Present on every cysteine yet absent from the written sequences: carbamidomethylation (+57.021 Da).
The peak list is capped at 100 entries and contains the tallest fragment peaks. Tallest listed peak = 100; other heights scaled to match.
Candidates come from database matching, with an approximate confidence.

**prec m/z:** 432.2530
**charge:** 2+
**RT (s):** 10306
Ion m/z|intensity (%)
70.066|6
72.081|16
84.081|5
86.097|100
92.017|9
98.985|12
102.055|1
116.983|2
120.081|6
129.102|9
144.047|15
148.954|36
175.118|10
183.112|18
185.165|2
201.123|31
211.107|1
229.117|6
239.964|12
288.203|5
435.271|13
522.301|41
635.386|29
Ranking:
1. EVLSFLR, near certain, 99%
Modified residues: none; Calculated monoisotopic mass: 862.4913 Da; Explained intensity: 68%; Backbone bonds with an ion: 5 of 6; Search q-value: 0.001; Order taken from the database: E1-V2
Matched peaks:
72.081	immonium V
86.097	immonium L/I
102.055	a1
120.081	immonium F
175.118	y1
201.123	a2
211.107	b2-H2O
229.117	b2
288.203	y2
435.271	y3
522.301	y4
635.386	y5

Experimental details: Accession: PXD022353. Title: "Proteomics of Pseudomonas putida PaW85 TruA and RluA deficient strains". The sample comes from Pseudomonas putida KT2440. Sample conditions: strain: PaW85 (KT2440 isogenic); material: whole cells; genotype: rluA deletion; medium: M9 glucose + casamino acids; time: mid-log phase. Peptides were generated by digestion with trypsin. Source instrument: LTQ Orbitrap XL.